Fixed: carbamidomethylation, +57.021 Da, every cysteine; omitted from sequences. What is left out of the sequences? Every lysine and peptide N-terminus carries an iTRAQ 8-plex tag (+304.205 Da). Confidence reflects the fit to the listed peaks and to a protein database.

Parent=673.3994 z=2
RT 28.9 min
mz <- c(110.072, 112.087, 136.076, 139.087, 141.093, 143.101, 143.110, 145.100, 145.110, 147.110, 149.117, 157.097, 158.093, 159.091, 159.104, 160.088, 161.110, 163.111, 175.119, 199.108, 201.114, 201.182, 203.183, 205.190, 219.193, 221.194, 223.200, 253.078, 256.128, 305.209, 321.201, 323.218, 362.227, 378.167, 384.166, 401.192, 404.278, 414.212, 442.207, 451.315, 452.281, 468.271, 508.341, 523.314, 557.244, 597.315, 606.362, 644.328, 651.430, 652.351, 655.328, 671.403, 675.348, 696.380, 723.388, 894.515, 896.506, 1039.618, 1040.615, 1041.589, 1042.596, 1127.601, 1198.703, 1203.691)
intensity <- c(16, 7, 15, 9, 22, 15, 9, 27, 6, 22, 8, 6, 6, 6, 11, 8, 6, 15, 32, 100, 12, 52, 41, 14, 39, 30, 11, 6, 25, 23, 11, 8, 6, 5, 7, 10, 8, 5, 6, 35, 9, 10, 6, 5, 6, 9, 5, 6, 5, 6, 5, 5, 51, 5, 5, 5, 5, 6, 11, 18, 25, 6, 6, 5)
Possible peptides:
  FAEAATK, fairly confident
Modified residues: only the fixed ones
Molecular formula: C47[13C]14H100N14[15N]2O17
Precursor mass error: -1.5 ppm
Share of listed intensity explained: 10%
Bonds covered: 5 of 6
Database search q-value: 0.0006
Source protein: Peroxin-19 (C7M84_009429, A0A3R7MBG2)
Position in protein: 129-135
Species: Penaeus vannamei
Residues whose order the peaks leave open: A5-T6
Marked peaks: 305.21 tag ion | 451.32 y(1) | 452.28 b(1) | 523.31 b(2) | 606.36 y(3)-NH3 | 652.35 b(3) | 723.39 b(4) | 894.52 y(6)

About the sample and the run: The sample derives from Penaeus vannamei. Sample details: material: hepatopancreas; treatment: white spot syndrome virus infection; time: 12 h post infection. Digested with trypsin. Spectra from Q Exactive HF.